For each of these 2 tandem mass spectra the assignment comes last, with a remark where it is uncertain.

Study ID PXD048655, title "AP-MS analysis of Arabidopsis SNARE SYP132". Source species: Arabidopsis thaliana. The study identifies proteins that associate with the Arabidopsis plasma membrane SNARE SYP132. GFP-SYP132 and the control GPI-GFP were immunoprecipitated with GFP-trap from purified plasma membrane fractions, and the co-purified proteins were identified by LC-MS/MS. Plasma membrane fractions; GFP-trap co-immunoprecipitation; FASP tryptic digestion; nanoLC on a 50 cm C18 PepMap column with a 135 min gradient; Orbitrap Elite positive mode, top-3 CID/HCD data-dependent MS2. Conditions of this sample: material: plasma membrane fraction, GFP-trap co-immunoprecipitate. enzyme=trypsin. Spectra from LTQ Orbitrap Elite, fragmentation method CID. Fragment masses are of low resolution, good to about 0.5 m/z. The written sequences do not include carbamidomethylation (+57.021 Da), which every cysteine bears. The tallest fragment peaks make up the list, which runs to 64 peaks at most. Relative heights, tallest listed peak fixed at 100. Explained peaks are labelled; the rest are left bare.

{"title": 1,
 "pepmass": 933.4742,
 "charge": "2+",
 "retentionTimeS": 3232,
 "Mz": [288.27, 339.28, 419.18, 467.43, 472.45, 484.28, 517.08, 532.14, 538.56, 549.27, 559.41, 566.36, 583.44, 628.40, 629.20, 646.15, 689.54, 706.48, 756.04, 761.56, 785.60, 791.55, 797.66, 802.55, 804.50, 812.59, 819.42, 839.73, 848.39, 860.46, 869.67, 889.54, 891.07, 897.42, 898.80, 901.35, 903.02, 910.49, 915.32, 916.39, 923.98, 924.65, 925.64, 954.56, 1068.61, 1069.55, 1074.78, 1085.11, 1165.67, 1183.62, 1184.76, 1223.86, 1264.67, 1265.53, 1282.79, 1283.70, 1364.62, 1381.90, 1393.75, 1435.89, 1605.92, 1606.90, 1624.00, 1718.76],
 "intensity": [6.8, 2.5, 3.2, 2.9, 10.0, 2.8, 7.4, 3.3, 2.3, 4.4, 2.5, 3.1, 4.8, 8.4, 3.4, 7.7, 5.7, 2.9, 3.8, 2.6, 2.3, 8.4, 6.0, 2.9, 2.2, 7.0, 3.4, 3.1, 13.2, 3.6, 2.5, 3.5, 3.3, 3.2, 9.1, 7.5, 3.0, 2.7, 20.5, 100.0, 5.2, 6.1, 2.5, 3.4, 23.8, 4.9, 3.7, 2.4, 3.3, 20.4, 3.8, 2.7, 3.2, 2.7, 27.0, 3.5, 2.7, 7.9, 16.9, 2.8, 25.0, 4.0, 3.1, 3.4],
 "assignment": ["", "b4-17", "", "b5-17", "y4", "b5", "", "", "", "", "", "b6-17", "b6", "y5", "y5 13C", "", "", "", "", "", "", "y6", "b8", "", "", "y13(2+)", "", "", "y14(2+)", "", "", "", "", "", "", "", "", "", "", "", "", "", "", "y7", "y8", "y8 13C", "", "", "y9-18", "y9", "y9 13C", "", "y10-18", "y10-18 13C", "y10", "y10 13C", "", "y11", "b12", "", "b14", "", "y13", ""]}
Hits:
- AVANQVVDNYYRPDLK picked at isotope +1 | very likely, 90%
Precursor neutral mass: 1864.934 Da (M+1 peak)

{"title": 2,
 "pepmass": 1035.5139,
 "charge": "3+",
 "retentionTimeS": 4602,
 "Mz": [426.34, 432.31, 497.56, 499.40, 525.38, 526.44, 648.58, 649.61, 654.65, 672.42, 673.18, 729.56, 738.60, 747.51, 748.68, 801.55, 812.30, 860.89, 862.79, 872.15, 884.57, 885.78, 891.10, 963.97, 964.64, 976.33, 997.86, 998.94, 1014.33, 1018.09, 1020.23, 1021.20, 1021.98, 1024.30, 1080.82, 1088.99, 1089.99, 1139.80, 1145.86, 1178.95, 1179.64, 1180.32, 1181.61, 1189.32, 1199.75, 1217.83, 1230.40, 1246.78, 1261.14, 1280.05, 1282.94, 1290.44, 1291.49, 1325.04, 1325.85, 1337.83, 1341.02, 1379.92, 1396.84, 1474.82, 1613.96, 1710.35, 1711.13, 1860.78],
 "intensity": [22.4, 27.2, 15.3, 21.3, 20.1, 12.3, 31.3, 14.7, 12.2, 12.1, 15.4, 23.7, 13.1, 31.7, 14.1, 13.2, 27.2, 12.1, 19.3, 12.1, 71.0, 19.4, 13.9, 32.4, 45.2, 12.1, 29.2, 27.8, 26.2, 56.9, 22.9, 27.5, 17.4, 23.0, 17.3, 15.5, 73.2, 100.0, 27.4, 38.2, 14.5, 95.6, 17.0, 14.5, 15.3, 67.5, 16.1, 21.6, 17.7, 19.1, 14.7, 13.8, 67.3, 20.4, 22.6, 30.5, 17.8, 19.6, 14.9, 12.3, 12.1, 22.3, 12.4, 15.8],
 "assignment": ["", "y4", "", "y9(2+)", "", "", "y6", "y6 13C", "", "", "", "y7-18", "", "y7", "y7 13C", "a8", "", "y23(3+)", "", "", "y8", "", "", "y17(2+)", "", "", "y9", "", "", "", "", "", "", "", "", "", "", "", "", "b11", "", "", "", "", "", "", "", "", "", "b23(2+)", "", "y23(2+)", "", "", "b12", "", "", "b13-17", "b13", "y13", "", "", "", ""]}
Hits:
- EGEQ[Ammonia-loss]VFGVVHIFASFNDTFIHVTDLSGR | long shot, 25%
Precursor neutral mass: 3103.520 Da